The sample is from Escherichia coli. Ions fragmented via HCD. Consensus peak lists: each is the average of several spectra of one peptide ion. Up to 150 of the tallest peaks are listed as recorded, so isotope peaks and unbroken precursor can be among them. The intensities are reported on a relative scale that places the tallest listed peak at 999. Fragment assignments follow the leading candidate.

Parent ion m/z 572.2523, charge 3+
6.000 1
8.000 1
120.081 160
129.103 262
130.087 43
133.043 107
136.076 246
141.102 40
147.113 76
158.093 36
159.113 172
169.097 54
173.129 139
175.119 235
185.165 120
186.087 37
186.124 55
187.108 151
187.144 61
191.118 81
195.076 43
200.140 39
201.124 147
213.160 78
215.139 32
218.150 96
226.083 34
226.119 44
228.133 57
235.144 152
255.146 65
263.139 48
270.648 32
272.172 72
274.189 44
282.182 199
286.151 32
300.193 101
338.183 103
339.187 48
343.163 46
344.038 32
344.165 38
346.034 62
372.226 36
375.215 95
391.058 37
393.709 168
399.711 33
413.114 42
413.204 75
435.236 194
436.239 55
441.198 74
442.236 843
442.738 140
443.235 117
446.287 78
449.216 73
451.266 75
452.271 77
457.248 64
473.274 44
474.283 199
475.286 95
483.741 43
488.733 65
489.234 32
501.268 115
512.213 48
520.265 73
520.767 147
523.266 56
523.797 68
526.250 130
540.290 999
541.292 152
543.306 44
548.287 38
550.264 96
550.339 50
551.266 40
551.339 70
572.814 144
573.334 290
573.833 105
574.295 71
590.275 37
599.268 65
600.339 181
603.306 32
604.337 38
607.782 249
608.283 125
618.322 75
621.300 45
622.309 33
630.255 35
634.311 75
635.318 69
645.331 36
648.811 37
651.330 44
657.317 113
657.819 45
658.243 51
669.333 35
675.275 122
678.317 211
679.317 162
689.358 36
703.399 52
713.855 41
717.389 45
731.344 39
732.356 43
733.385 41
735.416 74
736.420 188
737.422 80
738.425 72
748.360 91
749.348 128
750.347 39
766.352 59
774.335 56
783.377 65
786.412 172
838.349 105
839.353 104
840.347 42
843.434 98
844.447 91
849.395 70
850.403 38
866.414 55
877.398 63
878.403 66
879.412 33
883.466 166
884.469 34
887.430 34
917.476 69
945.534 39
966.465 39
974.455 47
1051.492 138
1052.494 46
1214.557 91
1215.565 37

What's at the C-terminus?
Residue: arginine (R).

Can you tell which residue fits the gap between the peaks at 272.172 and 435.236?
Gap 163.064: tyrosine (Y), residue mass 163.063.

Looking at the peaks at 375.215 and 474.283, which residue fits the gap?
The residue mass of valine (V) is 99.068, which matches the gap of 99.068.

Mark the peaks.
y1 175.119, y2 272.172, y3 435.236, y4 550.264, y5 621.300, y6 678.317, y7 838.349, b3 375.215, b4 474.283, b5 634.311, b6 748.360, b7 877.398, y1-NH3 158.093, y2-NH3 255.146, a4 446.287, a7 849.395, immonium F 120.081, immonium C(cam) 133.043, immonium Y 136.076, y3 iso1 436.239, b4 iso1 475.286, y4 iso1 551.266, y5 iso1 622.309, y6 iso1 679.317, y7 iso1 839.353, y7 iso2 840.347, a7 iso1 850.403, b7 iso1 878.403, b7 iso2 879.412

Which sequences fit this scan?
RAFVC(+57.02)NEC(+57.02)GADYPR (almost certain)

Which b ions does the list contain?
b3, b4, b5, b6 and b7.